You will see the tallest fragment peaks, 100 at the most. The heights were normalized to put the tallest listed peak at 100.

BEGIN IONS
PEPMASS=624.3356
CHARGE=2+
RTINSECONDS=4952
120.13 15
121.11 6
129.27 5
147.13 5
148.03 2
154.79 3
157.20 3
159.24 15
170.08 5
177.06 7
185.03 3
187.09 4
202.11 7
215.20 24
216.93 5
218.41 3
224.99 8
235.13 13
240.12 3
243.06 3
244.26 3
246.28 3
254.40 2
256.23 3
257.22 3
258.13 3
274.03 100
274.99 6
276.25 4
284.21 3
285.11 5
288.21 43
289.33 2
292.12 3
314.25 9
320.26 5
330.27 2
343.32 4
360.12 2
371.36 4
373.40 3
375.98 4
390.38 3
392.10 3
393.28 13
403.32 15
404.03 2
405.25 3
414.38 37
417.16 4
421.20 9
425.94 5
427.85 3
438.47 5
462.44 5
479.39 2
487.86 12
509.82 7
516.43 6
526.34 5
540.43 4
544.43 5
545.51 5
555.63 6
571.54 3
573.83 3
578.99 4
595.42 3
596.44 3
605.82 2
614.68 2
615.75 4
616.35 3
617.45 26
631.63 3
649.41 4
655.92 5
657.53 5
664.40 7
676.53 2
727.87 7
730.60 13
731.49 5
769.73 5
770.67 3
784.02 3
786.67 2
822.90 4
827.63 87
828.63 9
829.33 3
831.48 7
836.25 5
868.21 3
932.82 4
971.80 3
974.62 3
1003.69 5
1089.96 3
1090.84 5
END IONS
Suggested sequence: TGDFPLTLDLR
Confidence: firm, 99%
Mods: none | Theoretical neutral mass: 1246.6558 Da | Precursor error: +0.7 ppm | Share of listed intensity explained: 54% | Backbone bonds with an ion: 8 of 10 | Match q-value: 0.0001 | Order taken from the database: T1-G2, L10-R11
Ions assigned: 274.03 -> b3, 827.63 -> y7, 288.21 -> y2, 414.38 -> y7++, 617.45 -> y5, 120.13 -> Imm-F, 159.24 -> b2, 403.32 -> y3, 730.60 -> y6, 393.28 -> a4, 487.86 -> y8++, 421.20 -> b4, 828.63 -> y7 M+1, 516.43 -> y4, 731.49 -> y6 M+1, 256.23 -> b3-H2O, 974.62 -> y8, 246.28 -> a3, 157.20 -> y1-H2O

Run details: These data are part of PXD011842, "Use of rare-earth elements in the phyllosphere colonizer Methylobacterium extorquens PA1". Sampled organism(s): Methylorubrum extorquens PA1. Conditions of this sample: strain: PA1; material: bacterial cells. The sample was digested using trypsin. Spectra from Orbitrap Fusion, fragmentation method HCD. MS2 resolution: low (0.5 m/z tolerance).